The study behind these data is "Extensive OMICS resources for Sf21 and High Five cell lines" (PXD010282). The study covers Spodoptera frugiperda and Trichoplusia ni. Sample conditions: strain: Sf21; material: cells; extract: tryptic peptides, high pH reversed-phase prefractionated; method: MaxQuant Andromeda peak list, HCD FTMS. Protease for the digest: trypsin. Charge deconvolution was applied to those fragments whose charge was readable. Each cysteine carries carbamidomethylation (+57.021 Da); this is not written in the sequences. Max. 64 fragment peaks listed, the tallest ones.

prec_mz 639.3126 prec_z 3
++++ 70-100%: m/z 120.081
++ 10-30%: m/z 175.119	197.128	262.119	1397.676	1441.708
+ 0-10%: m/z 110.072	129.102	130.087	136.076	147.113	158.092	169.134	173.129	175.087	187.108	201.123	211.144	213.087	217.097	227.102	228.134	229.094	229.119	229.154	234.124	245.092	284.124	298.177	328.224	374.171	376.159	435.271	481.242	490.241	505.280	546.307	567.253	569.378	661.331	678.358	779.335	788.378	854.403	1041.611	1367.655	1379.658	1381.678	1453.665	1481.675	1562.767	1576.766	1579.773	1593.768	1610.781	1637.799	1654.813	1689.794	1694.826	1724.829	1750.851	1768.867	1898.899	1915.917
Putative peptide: FNNVPVIVSTENEFIR and a calcium ion in place of two protons (+37.947 Da), position not fixed by the fragments
Reliability: possible
Peak annotations:
120.08 → imm F
158.09 → y1-NH3
169.13 → internal VP-CO
175.12 → y1
187.11 → internal VS
197.13 → internal VP
229.09 → internal NN
234.12 → a2
245.09 → b2-NH3
262.12 → b2
376.16 → b3
435.27 → y3
546.31 → y4-H2O
661.33 → y5-NH3
678.36 → y5
1441.71 → y12
1453.67 → a13
1481.68 → b13
1637.80 → y14-NH3
1654.81 → y14
1750.85 → y15-H2O
1768.87 → y15
1915.92 → precursor